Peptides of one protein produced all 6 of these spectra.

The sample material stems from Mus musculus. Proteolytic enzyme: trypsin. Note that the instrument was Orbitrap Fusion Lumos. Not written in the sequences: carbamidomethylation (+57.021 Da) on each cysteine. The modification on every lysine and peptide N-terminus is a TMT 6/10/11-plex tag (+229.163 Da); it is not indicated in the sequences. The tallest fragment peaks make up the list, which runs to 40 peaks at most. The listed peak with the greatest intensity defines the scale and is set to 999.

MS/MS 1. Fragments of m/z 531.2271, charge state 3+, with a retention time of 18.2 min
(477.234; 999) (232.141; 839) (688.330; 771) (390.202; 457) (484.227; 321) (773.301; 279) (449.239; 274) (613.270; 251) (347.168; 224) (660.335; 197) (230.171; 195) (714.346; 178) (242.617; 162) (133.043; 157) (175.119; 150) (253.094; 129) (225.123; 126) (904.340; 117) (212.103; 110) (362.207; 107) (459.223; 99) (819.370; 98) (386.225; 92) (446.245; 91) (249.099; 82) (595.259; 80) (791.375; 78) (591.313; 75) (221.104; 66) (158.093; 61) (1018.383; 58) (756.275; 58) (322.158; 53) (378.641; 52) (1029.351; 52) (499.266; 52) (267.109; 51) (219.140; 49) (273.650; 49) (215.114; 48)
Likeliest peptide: CSPNMCEHDGR
Probability: 0.99
Fragment assignments:
- imm(C(cam)), 133.043
- y1-NH3, 158.093
- y1, 175.119
- internal-PN, 212.103
- y2-NH3, 215.114
- tag ion, 230.171
- y2, 232.141
- y4++, 242.617
- internal-EH-H2O, 249.099
- internal-HD, 253.094
- internal-EH, 267.109
- y3, 347.168
- a1, 362.207
- y6-NH3++, 378.641
- b1, 390.202
- a2, 449.239
- b2-H2O, 459.223
- b2, 477.234
- y4, 484.227
- y5-H2O, 595.259
- y5, 613.270
- a4, 660.335
- b4, 688.330
- y6-NH3, 756.275
- y6, 773.301
- a5, 791.375
- b5, 819.370
- y7, 904.340
- y8, 1018.383

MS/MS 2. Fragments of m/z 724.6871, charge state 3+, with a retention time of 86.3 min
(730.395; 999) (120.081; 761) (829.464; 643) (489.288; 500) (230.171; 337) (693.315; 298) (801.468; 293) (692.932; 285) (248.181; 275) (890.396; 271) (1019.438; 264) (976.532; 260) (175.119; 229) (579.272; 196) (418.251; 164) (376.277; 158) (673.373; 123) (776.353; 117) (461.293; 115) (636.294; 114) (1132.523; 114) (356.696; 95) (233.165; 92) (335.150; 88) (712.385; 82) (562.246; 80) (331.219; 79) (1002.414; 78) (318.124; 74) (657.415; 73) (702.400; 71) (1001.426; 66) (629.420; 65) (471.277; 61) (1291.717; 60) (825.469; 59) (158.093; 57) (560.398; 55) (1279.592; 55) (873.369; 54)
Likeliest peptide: TSAPSGVFLENM[Oxidation]GGPFCR
Probability: 0.99
Fragment assignments:
- imm(F), 120.081
- y1-NH3, 158.093
- y1, 175.119
- tag ion, 230.171
- y2-NH3, 318.124
- b1, 331.219
- y2, 335.150
- b2, 418.251
- a3, 461.293
- b3-H2O, 471.277
- b3, 489.288
- y4-NH3, 562.246
- y4, 579.272
- y5, 636.294
- b5, 673.373
- y6, 693.315
- a6, 702.400
- b6-H2O, 712.385
- b6, 730.395
- y7-CH4SO, 776.353
- a7, 801.468
- b7, 829.464
- y8-CH4SO, 890.396
- b8, 976.532
- y9-CH4SO, 1019.438
- y10-CH4SO, 1132.523
- y11-CH4SO, 1279.592

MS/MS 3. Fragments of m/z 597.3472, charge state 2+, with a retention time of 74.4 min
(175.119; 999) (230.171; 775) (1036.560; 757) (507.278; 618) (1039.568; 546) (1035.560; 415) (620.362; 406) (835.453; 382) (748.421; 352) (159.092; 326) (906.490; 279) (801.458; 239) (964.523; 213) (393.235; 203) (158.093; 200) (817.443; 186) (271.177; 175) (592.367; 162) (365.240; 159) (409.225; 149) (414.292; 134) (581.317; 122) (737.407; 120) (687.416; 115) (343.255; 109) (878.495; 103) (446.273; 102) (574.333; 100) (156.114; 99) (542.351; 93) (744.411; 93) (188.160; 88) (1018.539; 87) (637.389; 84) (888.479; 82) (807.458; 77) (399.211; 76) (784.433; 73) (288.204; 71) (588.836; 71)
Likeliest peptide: YNLQSALR
Probability: 0.99
Fragment assignments:
- y1-NH3, 158.093
- y1, 175.119
- tag ion, 230.171
- y2-NH3, 271.177
- y2, 288.204
- a1, 365.240
- b1, 393.235
- y4, 446.273
- b2, 507.278
- y5, 574.333
- precursor-NH3++, 588.836
- a3, 592.367
- b3, 620.362
- y6, 687.416
- b4, 748.421
- y7-NH3, 784.433
- y7, 801.458
- a5, 807.458
- b5-H2O, 817.443
- b5, 835.453
- a6, 878.495
- b6-H2O, 888.479
- b6, 906.490

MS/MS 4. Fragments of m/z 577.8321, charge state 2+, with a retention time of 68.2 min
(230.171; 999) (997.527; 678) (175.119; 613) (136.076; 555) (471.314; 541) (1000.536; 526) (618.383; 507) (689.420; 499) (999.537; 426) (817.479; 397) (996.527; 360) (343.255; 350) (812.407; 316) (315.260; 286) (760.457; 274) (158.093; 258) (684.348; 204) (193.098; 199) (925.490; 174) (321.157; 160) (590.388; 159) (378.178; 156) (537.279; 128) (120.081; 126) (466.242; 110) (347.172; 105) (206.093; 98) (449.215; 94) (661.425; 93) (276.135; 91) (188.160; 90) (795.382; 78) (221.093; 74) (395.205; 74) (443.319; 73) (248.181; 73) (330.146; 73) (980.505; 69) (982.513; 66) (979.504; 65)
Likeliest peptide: LQFAAGYR
Probability: 0.99
Fragment assignments:
- imm(F), 120.081
- imm(Y), 136.076
- y1-NH3, 158.093
- y1, 175.119
- internal-GY-CO, 193.098
- internal-GY, 221.093
- tag ion, 230.171
- internal-QF, 276.135
- a1, 315.260
- y2-NH3, 321.157
- b1, 343.255
- internal-QFA, 347.172
- y3-NH3, 378.178
- y3, 395.205
- a2, 443.319
- y4-NH3, 449.215
- y4, 466.242
- b2, 471.314
- y5, 537.279
- a3, 590.388
- b3, 618.383
- a4, 661.425
- y6, 684.348
- b4, 689.420
- b5, 760.457
- y7-NH3, 795.382
- y7, 812.407
- b6, 817.479

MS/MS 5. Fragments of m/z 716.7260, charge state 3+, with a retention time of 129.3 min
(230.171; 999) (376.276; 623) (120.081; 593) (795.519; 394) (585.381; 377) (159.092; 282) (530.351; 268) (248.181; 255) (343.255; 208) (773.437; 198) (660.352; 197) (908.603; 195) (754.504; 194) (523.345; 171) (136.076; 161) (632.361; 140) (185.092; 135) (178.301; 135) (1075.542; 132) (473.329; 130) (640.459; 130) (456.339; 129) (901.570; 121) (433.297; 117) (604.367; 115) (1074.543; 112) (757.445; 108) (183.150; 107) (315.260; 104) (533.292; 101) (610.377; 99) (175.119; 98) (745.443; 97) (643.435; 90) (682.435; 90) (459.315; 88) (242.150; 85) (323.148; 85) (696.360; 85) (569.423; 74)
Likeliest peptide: GASQSLWDVFAFSFK
Probability: 0.99
Fragment assignments:
- imm(F), 120.081
- imm(W), 159.092
- tag ion, 230.171
- y1, 376.276
- y2, 523.345
- y3, 610.377
- a5, 632.361
- b5, 660.352
- a6, 745.443
- y4, 757.445
- b6, 773.437
- b8, 1074.543
- b8 13C, 1075.542
Apparently also in the isolation window: ILLANFLAQTEALM[Oxidation]K [z=3] - b2 456.339, b3 569.423, b4 640.459, b5 754.504, b6 901.570

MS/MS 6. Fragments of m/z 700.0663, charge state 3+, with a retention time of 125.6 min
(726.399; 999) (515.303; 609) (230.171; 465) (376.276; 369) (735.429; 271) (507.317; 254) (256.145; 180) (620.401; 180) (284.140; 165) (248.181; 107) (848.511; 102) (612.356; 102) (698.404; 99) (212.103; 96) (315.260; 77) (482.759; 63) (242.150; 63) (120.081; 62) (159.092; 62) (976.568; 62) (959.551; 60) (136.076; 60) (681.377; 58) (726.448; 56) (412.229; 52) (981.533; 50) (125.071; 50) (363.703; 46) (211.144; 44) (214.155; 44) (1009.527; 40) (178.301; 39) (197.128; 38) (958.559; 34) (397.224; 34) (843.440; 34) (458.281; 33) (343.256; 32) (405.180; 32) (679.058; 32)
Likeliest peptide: IGDPNPWLQIDLMK
Probability: 0.99
Fragment assignments:
- imm(W), 159.092
- internal-PN, 212.103
- internal-LQ-CO, 214.155
- tag ion, 230.171
- internal-LQ, 242.150
- internal-PW-CO, 256.145
- internal-PW, 284.140
- a1, 315.260
- b1, 343.256
- y1, 376.276
- internal-PWL, 397.224
- y2, 507.317
- b3, 515.303
- b4, 612.356
- y3, 620.401
- a5, 698.404
- b5, 726.399
- y4, 735.429
- y5, 848.511
- y6-H2O, 958.559
- y6-NH3, 959.551
- y6, 976.568
- a7, 981.533
- b7, 1009.527

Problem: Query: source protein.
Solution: Contactin-associated protein 1 (Cntnap1, O54991).

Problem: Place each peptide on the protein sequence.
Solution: IGDPNPWLQIDLMK (66-79), GASQSLWDVFAFSFK (191-205), LQFAAGYR (432-439), CSPNMCEHDGR (545-555), TSAPSGVFLENMGGPFCR (816-833), YNLQSALR (1012-1019).

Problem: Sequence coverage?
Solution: Coverage 5% (74/1385 residues).